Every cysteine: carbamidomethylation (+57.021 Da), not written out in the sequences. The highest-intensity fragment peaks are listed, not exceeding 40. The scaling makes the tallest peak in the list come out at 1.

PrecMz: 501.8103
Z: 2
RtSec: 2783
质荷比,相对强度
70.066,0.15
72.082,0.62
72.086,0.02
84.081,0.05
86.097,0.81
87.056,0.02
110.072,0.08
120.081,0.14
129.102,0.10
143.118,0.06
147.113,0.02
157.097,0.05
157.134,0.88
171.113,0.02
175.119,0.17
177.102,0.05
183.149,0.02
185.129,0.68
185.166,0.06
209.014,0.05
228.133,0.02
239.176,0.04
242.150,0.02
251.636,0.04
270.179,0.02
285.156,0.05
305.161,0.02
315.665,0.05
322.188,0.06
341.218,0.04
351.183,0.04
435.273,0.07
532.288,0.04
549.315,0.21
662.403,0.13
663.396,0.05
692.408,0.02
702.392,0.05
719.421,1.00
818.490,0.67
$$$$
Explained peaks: y1 +R = 175.119; y2 +F = 322.188; y3 +L = 435.273; y4 +N = 549.315; y5 +L = 662.403; y6 +G = 719.421; y7 +V = 818.490; b2 +AL = 185.129; b4 +VG = 341.218; y2-17 = 305.161; y4-17 = 532.288; y6-17 = 702.392; a2 = 157.134; int VG-28 = 129.102; int GL-28 = 143.118; int VG = 157.097; int GL = 171.113; int LN = 228.133; int LVG = 270.179; int GLN = 285.156; V immonium = 72.082; L/I immonium = 86.097; N immonium = 87.056; F immonium = 120.081
Leading candidate: ALVGLNLFR, 0.99
Precursor mass error: +3.8 ppm
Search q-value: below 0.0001
Neutral mass: 1001.606 Da

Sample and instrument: This one is from Burkholderia sp. H5.7(2011). Experimental condition: strain: SRS-46; genome: SAMN08567954; material: cells; treatment: uranyl nitrate; dose: 1000 µM uranium; time: 1 day; medium: 4 M medium with 0.04% yeast extract. The protease used was trypsin. The instrument was Q Exactive.